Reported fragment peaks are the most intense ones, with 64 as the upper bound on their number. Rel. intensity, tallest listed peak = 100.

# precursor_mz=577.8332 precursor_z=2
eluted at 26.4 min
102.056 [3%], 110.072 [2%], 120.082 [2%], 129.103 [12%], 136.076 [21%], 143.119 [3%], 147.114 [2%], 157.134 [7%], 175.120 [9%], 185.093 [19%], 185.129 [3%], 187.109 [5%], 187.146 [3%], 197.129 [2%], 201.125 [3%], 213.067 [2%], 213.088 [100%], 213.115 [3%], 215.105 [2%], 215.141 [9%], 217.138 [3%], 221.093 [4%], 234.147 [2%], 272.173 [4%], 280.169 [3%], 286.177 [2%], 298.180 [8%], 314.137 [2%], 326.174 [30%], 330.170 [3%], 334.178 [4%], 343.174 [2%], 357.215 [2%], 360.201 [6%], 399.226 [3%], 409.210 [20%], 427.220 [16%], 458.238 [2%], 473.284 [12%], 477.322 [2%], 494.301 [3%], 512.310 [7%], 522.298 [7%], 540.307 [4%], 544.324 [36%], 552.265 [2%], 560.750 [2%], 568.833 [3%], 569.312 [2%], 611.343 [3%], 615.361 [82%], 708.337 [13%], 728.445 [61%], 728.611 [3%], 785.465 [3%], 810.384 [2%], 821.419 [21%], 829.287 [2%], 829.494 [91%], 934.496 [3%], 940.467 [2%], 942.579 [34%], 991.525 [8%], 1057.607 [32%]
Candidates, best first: {"PDITLAAINAR": "secure"}
Modified residues: none; Chemical formula: C50H87N15O16; Monoisotopic mass: 1153.6455 Da; Precursor error: +5.5 ppm; Share of listed intensity explained: 80%; Neutral mass: 1153.652 Da; Order not fixed by the main ion series: N9-A10
Peaks accounted for:
157.134 int LA-CO
175.120 y1
185.093 a2
185.129 int LA
187.146 int IT-CO
197.129 int IT-H2O
213.088 b2
215.141 int IT
286.177 int TLA
298.180 a3
326.174 b3
330.170 int DIT
343.174 y3-NH3
357.215 int TLAA
360.201 y3
399.226 a4
409.210 b4-H2O
427.220 b4
473.284 y4
512.310 a5
522.298 b5-H2O
540.307 b5
544.324 y5
568.833 prec-H2O++
611.343 b6
615.361 y6
728.445 y7
829.494 y8
942.579 y9
1057.607 y10

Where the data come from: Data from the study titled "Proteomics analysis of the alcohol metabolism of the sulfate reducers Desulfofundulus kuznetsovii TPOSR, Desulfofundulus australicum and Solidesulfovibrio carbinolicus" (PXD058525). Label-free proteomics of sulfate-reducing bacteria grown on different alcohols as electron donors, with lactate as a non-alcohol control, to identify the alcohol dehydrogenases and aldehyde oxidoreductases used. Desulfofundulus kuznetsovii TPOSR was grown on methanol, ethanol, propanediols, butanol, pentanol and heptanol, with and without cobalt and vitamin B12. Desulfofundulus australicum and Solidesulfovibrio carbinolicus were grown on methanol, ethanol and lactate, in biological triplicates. Conditions of this sample: material: cells; genotype: wild type; treatment: electron donor: ethanol; dose: 20 mM; medium: sulfate basal medium with cobalt and vitamin B12; time: mid-exponential phase. Proteins were subjected to digestion with trypsin. These are HCD spectra acquired on Orbitrap Exploris 480.